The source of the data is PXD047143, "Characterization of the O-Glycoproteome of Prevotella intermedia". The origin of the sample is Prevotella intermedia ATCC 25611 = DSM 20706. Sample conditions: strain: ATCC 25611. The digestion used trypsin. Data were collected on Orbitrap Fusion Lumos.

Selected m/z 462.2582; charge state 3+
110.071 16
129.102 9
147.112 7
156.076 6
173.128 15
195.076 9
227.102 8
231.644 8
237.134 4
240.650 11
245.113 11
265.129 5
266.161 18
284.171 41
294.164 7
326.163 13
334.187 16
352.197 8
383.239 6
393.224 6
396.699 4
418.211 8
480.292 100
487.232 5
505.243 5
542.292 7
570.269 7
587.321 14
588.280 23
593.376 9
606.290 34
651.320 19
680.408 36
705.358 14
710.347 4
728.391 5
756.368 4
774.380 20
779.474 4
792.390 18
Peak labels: y4 at 480.29; y2 at 284.17; y6 at 680.41; b6 at 606.29; b6-18 at 588.28; b8-18 at 774.38; y2-18 at 266.16; b8 at 792.39; imm. H at 110.07; int. PVH at 334.19; b7 at 705.36; y4^2 at 240.65; y5 at 593.38; y1-18 at 129.10; b4 at 418.21; y1 at 147.11; b11-18^2 at 542.29; y3 at 383.24; b8-64 at 728.39; b5 at 505.24; b5-18 at 487.23; b8^2 at 396.70; y7 at 779.47; int. VH at 237.13
Best match: KAM[Oxidation]ASTVSIPVHK
Estimated probability: 50%
Other possibilities: KAM[Oxidation]ASTVSLPVHK, 50%